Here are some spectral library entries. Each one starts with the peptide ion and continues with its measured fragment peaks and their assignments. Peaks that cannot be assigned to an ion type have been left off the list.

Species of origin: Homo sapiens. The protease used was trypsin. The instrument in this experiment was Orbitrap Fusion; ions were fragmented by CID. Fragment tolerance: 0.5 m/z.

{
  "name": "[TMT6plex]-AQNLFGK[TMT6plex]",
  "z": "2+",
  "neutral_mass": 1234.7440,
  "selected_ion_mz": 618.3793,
  "ms2": [[301.28, 153, "b1"], [376.28, 305, "y1"], [429.30, 165, "b2"], [433.34, 320, "y2"], [543.28, 239, "b3"], [580.40, 400, "y3"], [581.49, 97, "y3 isotope"], [609.62, 1000, "precursor-H2O++"], [628.43, 113, "a4"], [656.32, 293, "b4"], [693.36, 166, "y4"], [803.50, 210, "b5"], [807.42, 195, "y5"], [860.52, 248, "b6"], [918.54, 90, "y6-NH3"]]
}
Confidence in the match: 99%

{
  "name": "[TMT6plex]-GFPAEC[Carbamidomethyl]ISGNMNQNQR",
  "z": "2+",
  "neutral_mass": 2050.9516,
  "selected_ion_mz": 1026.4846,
  "ms2": [[406.24, 480, "a2"], [434.22, 1000, "b2"], [435.20, 275, "b2 isotope"], [574.27, 163, "a4"], [602.29, 223, "b4"], [659.25, 225, "y5"], [731.33, 546, "b5"], [790.21, 137, "y6"], [863.19, 148, "a6"], [891.15, 360, "b6"], [961.15, 360, "y8"], [976.29, 212, "a7"], [1004.20, 565, "b7"], [1048.11, 649, "y9"], [1091.20, 194, "b8"], [1161.25, 214, "y10"], [1262.36, 173, "b10"], [1321.42, 463, "y11"], [1450.61, 151, "y12"], [1618.75, 823, "y14"]]
}
Confidence in the match: 99%

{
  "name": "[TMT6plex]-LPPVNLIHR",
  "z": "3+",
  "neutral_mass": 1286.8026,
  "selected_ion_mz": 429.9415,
  "ms2": [[175.18, 241, "y1"], [213.16, 70, "y3++"], [269.34, 780, "b3++ or y4++"], [312.24, 443, "y2"], [315.15, 74, "a1"], [318.75, 242, "b4++"], [326.88, 393, "y5++"], [408.29, 84, "y3-NH3"], [412.11, 419, "a2"], [424.24, 1000, "precursor-H2O+++"], [440.29, 313, "b2"], [489.25, 163, "b7++"], [538.27, 302, "y4"], [539.25, 97, "y4 isotope"], [557.75, 196, "b8++"], [636.44, 361, "b4"], [652.29, 616, "y5"], [653.30, 209, "y5 isotope"], [750.33, 375, "b5"]]
}
Confidence in the match: 99%

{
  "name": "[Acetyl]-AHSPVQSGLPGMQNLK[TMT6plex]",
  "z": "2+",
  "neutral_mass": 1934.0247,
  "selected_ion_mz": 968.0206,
  "ms2": [[338.15, 85, "b3"], [376.25, 49, "y1"], [534.22, 40, "b5"], [603.48, 41, "y3"], [731.22, 102, "y4 or b7-H2O"], [789.12, 45, "b8-NH3"], [799.40, 56, "y13++"], [806.28, 59, "b8"], [842.96, 68, "y14++"], [891.26, 118, "a9"], [901.16, 103, "b9-H2O or y6-H2O"], [911.36, 165, "y15++"], [919.23, 449, "y6 or b9"], [959.09, 212, "precursor-H2O++"], [1016.49, 1000, "y7 or b10"], [1186.29, 132, "b12-H2O or y9"], [1273.43, 161, "y10"], [1274.38, 41, "y10 isotope"], [1384.60, 39, "y11-NH3"], [1401.64, 78, "y11"], [1597.96, 329, "y13"], [1598.94, 58, "y13 isotope"], [1684.97, 60, "y14"]]
}
Confidence in the match: 99%